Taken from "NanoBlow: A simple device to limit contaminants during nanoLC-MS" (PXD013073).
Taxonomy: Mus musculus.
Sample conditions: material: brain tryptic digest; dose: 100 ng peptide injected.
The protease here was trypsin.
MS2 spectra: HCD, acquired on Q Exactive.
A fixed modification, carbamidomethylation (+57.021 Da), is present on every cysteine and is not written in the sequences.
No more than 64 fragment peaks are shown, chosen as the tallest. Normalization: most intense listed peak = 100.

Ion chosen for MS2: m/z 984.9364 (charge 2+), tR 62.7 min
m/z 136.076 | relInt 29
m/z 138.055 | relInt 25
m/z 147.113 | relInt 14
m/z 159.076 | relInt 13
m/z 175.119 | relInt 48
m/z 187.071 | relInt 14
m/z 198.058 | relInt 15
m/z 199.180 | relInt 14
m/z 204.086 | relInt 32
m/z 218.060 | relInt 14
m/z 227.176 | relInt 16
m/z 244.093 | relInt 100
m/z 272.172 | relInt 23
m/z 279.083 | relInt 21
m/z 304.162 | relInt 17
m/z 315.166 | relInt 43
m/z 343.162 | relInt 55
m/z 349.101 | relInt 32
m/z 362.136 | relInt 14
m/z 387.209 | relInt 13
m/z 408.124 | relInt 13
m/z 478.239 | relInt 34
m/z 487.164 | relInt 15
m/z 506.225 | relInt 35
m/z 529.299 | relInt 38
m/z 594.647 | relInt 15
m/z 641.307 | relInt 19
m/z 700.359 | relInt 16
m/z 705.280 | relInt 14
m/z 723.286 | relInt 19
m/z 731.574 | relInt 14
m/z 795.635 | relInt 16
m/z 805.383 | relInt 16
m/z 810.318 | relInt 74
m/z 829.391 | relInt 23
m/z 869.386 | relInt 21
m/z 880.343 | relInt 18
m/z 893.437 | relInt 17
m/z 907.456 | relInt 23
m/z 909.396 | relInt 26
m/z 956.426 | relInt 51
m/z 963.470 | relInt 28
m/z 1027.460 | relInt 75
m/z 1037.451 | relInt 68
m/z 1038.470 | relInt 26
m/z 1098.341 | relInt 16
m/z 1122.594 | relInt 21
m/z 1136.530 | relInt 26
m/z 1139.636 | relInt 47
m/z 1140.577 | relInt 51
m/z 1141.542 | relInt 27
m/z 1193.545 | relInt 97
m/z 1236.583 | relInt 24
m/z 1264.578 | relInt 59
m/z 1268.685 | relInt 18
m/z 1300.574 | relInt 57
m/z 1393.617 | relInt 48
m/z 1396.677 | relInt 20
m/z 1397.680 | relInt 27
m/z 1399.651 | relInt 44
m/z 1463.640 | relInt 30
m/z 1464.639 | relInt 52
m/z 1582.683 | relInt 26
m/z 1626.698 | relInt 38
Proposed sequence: DAGVYYCLASNNYGM[Oxidation]VR (0.99)
Modified residues: oxidation on M15
Formula: C84H125N23O28S2
Theoretical neutral mass: 1967.8506 Da
Precursor error: +3.9 ppm
Intensity explained: 41%
From protein: Contactin-1 (Cntn1, P12960)
Position in protein: 108-124
Organism: Mus musculus
Order not fixed by the main ion series: D1-A2, C7-L8, G14-V16
Fragment ions:
imm. Y	136.076
a(2)	159.076
y(1)	175.119
b(2)	187.071
b(3)	244.093
a(4)	315.166
b(4)	343.162
y(4)	478.239
int(YYC)	487.164
b(5)	506.225
y(5)	641.307
y(7)	869.386
y(8)	956.426
y(9)-CH4SO	963.470
y(9)	1027.460
y(11)-CH4SO	1236.583
y(11)	1300.574
y(12)-CH4SO	1399.651
y(12)	1463.640
y(12) M+1	1464.639
y(13)	1626.698